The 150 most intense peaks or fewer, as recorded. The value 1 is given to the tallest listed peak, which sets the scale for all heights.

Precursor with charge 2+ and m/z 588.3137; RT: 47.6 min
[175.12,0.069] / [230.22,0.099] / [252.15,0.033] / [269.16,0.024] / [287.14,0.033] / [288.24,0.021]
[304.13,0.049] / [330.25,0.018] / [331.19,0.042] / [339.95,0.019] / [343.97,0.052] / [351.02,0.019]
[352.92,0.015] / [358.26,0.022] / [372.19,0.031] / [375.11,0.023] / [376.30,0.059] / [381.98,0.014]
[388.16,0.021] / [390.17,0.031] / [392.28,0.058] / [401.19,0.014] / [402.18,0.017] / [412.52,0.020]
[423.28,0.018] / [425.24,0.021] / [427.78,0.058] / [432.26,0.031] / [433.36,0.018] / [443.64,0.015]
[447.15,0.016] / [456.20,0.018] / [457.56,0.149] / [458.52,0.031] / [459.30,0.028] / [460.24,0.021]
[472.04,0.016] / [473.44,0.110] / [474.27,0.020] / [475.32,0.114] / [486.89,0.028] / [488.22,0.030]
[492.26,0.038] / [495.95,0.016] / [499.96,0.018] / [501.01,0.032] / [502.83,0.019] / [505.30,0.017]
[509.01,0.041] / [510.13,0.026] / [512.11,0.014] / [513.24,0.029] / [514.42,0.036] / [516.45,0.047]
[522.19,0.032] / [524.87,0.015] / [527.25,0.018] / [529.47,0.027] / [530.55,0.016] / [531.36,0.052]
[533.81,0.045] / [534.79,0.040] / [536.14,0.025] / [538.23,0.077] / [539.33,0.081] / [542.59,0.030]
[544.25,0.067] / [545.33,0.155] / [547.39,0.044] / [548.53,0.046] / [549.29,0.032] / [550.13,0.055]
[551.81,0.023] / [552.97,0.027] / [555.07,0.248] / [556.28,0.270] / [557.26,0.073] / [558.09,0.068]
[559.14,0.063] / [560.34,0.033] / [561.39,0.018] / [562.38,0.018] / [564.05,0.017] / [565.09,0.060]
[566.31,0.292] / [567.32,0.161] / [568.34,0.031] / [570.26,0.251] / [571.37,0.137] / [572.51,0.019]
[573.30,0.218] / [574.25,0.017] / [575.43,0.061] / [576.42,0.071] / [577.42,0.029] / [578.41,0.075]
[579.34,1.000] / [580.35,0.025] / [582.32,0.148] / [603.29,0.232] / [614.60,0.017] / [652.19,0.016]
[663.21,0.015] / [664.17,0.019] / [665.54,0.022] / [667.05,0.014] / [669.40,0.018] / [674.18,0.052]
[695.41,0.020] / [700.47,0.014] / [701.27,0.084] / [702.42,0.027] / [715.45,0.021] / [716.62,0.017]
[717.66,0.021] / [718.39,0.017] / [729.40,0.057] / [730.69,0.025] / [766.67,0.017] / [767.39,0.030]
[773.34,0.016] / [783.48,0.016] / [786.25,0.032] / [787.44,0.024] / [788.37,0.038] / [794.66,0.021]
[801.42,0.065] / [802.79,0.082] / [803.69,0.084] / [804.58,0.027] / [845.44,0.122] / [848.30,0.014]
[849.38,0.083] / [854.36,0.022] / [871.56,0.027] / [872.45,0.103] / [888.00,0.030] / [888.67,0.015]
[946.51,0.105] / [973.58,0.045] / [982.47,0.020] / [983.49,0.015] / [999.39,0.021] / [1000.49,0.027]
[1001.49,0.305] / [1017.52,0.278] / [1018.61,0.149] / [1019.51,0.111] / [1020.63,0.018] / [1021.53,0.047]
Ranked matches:
#1 [TMT6plex]-TGSQPTAER - 0.99
Modifications: a TMT 6/10/11-plex tag on the N-terminus
Chemical formula: C45[13C]4H83N14[15N]O18
Theoretical neutral mass: 1174.6145 Da
Error: -1.4 ppm
Matched intensity: 32%
Cleavages seen: 7 of 8
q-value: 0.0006
Neutral mass: 1174.613 Da
Termini: one end was not made by the enzyme
Interpreted peaks: 175.12 is y1, 304.13 is y2, 331.19 is b1, 375.11 is y3, 388.16 is b2, 475.32 is b3, 556.28 is y5-NH3, 557.26 is y5-NH3 13C, 573.30 is y5, 574.25 is y5 13C, 579.34 is prec-H2O++, 603.29 is b4, 701.27 is y6, 702.42 is y6 13C, 788.37 is y7, 801.42 is b6, 845.44 is y8, 872.45 is b7, 1001.49 is b8

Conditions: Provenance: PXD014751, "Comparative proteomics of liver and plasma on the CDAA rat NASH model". The biological source of the sample is Rattus norvegicus. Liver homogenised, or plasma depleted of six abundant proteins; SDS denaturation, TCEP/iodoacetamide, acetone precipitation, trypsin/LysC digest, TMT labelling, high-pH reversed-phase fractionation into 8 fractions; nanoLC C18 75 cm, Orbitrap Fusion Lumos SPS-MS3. Experimental condition: strain: Han Wistar (RjHan:WI); time: 12 weeks on diet; diet: CDAA and CSAA animals mixed in one TMT plex. Protease: trypsin. The mass spectrometer used was Orbitrap Fusion Lumos, with CID as the fragmentation method. Fragment m/z values are accurate only to about 0.5.